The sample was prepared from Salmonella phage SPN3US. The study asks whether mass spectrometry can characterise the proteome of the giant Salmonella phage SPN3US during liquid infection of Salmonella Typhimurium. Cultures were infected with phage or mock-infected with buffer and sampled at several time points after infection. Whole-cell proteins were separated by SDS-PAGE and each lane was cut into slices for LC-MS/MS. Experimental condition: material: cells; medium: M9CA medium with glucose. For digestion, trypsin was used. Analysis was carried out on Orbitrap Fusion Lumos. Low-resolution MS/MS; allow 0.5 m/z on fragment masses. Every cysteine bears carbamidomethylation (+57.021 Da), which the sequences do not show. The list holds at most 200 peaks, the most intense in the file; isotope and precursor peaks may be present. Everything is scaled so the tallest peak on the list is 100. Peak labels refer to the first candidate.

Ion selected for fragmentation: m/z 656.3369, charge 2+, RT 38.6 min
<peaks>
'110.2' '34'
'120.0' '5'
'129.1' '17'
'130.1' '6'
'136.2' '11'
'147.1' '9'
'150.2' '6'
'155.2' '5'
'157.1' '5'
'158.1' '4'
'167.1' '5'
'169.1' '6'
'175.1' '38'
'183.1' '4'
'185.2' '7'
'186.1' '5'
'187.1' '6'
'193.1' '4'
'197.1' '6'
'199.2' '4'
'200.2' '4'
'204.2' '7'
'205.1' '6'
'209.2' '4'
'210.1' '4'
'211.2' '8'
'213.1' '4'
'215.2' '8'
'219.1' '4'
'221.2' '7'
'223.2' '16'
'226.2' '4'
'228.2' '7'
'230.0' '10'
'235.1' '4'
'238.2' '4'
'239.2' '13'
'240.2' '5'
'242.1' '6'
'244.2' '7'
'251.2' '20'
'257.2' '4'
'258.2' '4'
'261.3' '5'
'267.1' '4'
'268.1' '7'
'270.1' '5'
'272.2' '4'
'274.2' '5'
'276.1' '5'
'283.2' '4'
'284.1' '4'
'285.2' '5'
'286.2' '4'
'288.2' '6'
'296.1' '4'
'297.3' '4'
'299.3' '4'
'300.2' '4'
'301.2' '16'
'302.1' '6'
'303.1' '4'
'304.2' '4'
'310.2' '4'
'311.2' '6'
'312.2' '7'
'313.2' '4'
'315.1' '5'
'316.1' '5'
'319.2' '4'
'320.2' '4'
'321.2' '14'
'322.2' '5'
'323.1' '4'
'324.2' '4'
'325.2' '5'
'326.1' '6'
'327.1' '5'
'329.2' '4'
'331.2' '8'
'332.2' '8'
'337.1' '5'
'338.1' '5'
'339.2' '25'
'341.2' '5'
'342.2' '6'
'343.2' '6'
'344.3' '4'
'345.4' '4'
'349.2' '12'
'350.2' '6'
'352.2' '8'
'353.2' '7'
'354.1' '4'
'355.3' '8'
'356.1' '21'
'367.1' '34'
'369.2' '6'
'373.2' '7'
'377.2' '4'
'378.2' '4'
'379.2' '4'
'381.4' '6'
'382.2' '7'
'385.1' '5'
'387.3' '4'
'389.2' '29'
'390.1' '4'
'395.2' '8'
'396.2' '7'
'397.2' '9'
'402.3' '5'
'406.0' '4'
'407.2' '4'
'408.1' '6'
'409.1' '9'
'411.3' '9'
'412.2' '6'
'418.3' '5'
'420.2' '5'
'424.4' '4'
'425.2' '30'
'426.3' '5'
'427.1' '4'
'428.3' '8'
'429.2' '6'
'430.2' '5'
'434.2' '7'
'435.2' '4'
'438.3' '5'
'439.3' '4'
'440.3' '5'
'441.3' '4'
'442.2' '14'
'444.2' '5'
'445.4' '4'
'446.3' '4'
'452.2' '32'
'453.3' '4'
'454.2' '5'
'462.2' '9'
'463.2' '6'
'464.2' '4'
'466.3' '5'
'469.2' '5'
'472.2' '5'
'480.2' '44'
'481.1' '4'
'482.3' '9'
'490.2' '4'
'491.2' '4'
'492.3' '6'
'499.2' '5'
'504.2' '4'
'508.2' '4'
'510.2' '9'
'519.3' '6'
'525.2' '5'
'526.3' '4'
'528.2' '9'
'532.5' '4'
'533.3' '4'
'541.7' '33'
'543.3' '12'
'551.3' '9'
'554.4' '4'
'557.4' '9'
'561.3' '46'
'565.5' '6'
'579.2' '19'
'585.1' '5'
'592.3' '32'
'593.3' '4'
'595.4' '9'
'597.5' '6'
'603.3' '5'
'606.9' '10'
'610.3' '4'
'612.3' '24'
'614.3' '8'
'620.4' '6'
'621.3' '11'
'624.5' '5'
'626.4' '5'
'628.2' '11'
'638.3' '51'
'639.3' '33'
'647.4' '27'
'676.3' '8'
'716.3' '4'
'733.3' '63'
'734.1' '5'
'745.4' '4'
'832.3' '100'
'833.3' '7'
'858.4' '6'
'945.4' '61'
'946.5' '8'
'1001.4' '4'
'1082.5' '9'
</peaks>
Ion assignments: y8 (832.3) | y7 (733.3) | y9 (945.4) | y5 (561.3) | b5 (480.2) | y1 (175.1) | imm(H) (110.2) | b4 (367.1) | y10²⁺ (541.7) | a5 (452.2) | y11²⁺ (592.3) | y3 (389.2) | precursor-H2O²⁺ (647.4) | a4 (339.2) | b6 (579.2) | b2 (129.1) | y5-H2O (543.3) | b3 (230.0) | a6 (551.3) | y10 (1082.5) | b5-H2O (462.2) | y6 (676.3) | y9 M+1 (946.5) | y8 M+1 (833.3) | y2 (288.2) | y7 M+1 (734.1) | y3 M+1 (390.1) | b5 M+1 (481.1) | y4 (504.2)
Likeliest peptide: GATHLVGDGDTIR - 0.99
Modified residues: none
Chemical formula: C54H90N18O20
Precursor mass error: +1.0 ppm
Matched intensity: 39%
Cleavages seen: 11 of 12
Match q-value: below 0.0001
Stretches of unproven order: G1-A2